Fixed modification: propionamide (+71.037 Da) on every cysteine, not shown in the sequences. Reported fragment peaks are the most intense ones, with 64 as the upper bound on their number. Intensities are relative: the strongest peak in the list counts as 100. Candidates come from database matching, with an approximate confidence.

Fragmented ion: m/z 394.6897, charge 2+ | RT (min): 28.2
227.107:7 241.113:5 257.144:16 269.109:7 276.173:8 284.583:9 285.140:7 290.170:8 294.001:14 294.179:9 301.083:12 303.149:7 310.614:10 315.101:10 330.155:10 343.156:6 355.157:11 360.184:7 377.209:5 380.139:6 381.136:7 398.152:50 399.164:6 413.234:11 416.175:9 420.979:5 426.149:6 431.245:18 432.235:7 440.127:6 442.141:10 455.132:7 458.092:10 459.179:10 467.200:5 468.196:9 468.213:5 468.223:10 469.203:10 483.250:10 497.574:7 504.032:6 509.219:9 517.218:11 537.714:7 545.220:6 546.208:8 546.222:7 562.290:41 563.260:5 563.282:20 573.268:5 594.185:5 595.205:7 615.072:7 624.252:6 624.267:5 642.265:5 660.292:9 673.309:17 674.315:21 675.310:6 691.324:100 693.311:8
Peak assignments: 294.179: y(2) | 431.245: y(3) | 624.252: b(6)-H2O | 642.265: b(6) | 674.315: y(6)
ID: NEGGHFK (uncertain)
Measured neutral mass: 787.365 Da

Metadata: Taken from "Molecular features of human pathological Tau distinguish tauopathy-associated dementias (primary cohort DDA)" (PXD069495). The analysed material came from Homo sapiens. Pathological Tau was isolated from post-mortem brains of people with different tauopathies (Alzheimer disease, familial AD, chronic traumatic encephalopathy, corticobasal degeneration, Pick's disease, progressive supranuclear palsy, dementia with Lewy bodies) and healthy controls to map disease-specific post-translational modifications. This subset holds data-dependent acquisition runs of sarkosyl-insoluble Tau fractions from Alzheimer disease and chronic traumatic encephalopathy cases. The sample: material: cerebral cortex; clinical group: Alzheimer disease; extract: sarkosyl-insoluble fraction. The protease used was trypsin. Run on timsTOF Pro.